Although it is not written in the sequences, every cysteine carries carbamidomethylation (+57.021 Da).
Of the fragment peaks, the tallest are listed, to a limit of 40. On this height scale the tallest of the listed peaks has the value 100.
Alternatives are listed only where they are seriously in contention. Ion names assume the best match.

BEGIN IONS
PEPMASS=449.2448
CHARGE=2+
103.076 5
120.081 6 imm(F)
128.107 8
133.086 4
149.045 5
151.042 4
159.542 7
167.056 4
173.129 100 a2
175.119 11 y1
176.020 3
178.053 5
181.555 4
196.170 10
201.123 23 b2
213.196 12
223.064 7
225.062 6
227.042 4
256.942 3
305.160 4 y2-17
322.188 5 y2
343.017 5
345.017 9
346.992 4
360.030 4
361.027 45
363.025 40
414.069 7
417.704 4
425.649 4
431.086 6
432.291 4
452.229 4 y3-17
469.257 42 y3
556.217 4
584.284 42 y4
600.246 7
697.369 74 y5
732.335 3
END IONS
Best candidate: SLLDFFR
Conf.: very likely
Modifications: none | Theoretical neutral mass: 896.4756 Da | Error: -0.6 ppm | Measured neutral mass: 896.475 Da | Order not shown by the fragments: S1-L2

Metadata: Protein digestion was performed with trypsin. The software merged each recognised isotope cluster into one peak at charge 1.